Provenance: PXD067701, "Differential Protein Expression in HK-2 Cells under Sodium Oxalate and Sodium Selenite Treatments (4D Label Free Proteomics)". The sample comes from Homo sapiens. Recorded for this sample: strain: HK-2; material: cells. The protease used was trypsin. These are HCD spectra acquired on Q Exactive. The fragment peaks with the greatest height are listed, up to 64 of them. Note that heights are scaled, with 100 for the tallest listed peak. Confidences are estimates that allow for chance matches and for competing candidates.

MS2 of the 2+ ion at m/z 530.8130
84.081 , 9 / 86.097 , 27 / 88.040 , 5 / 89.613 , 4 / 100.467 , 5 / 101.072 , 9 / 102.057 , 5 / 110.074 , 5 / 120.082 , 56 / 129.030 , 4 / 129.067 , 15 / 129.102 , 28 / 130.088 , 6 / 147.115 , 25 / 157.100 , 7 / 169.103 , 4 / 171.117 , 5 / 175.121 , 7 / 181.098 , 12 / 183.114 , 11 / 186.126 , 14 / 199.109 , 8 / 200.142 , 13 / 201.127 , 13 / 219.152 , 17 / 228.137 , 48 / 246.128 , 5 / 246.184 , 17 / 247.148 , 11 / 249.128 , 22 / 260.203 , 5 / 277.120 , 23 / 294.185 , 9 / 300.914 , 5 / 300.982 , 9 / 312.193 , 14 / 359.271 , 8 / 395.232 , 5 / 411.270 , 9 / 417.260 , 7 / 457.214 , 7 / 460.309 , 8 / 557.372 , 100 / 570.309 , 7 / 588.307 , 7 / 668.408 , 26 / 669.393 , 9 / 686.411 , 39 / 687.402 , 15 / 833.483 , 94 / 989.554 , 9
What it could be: {"AGVFEPTIVK": 0.99}
PTMs: none; Theoretical neutral mass: 1059.5964 Da; Explained intensity: 79%; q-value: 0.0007; Measured neutral mass: 1059.611 Da; Termini: one end was not made by the enzyme
Fragment matches: imm K-NH3 84.081, imm L/I 86.097, a2 101.072, imm E 102.057, imm F 120.082, b2 129.067, y1-H2O 129.102, y1-NH3 130.088, y1 147.115, int. GV 157.100, int. PT-H2O 181.098, int. PT 199.109, a3 200.142, int. VF-CO 219.152, b3 228.137, y2 246.184, int. VF 247.148, int. FE-CO 249.128, int. FE 277.120, int. PTI-H2O 294.185, int. PTI 312.193, y3 359.271, y5 557.372, y6-H2O 668.408, y6-NH3 669.393, y6 686.411, y7 833.483